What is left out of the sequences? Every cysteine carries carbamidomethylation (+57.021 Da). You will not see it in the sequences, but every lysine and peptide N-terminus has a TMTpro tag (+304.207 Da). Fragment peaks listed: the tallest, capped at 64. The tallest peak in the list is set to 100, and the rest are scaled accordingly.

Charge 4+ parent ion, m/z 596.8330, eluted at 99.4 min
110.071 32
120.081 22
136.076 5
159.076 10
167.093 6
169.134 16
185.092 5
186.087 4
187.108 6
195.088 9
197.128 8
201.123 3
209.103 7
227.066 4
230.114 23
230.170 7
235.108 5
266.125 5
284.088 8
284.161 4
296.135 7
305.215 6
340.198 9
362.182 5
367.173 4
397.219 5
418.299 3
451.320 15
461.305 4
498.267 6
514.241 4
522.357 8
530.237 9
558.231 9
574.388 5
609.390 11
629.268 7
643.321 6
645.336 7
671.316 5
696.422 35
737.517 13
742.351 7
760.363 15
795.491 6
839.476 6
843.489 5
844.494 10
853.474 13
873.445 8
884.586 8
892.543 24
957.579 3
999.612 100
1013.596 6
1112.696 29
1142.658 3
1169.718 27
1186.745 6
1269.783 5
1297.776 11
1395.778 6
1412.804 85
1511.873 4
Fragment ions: 340.198 y3 +HAL | 397.219 y4 +G | 498.267 y5 +T | 645.336 y6 +F | 760.363 y7 +D | 873.445 y8 +I | 737.517 b1 +K | 884.586 b2 +F | 999.612 b3 +D | 1112.696 b4 +L | 1169.718 b5 +G | 1297.776 b6 +Q | 1412.804 b7 +D | 1511.873 b8 +V | 742.351 y7-H2O | 1395.778 b7-NH3 | 1269.783 a6 | 159.076 TG internal | 167.093 GH-CO internal | 186.087 GQ internal | 195.088 GH internal | 209.103 HA internal | 266.125 GHA internal | 296.135 TGH internal | 367.173 TGHA internal | 110.071 immonium H | 120.081 immonium F | 305.215 cleaved tag
Putative peptide: KFDLGQDVIDFTGHAL - near certain, 99%
Modified residues: only the fixed ones
Molecular formula: C97[13C]14H172N22[15N]4O31
Mass error: -0.2 ppm
Share of listed intensity explained: 60%
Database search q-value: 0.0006
Source protein: Rab GDP dissociation inhibitor alpha (Gdi1, P50398)
Precursor neutral mass: 2383.303 Da

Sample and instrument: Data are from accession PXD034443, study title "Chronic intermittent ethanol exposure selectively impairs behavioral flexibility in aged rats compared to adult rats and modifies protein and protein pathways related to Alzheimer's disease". Sample from Rattus norvegicus. Recorded for this sample: material: hippocampus; time: young adult (8 weeks old at start); tmt mix: ethanol gavage and water gavage rats; fraction: 6. Enzyme: trypsin. Instrument for these spectra: Q Exactive HF.